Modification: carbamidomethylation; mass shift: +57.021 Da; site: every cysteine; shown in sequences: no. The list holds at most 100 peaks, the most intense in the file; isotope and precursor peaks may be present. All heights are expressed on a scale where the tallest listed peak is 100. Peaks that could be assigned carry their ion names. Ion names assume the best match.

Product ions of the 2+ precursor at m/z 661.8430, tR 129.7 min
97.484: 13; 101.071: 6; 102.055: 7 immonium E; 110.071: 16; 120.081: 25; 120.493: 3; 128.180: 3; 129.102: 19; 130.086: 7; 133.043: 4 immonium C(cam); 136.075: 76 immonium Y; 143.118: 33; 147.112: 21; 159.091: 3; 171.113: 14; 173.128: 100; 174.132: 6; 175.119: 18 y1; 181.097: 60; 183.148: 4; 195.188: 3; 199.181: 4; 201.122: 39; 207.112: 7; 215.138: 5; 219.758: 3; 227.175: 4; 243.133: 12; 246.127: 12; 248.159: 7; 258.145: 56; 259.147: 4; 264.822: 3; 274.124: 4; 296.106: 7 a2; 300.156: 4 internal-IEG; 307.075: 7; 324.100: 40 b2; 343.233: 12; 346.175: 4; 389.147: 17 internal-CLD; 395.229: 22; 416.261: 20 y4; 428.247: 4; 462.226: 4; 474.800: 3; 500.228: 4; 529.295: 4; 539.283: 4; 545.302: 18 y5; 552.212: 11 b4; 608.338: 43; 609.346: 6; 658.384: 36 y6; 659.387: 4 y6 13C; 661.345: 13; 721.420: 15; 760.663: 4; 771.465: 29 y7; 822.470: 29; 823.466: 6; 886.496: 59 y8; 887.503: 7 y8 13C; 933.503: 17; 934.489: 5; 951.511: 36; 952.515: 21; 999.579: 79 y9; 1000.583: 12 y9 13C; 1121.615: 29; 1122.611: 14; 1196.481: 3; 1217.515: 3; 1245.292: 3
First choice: YCLDIIEGALR, probability 99%
Elemental formula: C58H95N15O18S
Theoretical neutral mass: 1321.6700 Da
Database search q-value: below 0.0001
Residues whose order the peaks leave open: Y1-C2, G8-L10

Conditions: Taxon: Mus musculus. The study asks how Anks3 mediates cilia-dependent polycystin signaling in the kidney. Anks3 was immunoprecipitated from primary kidney cell cultures of an inducible Pkd1 conditional mouse line, with (Pkd1 knockout) or without (wild type) in vitro doxycycline induction, three mice each. The Anks3 interactors and phosphorylation changes were compared by label-free proteomics. Digestion protease: trypsin. The measurements were made on Q Exactive Plus.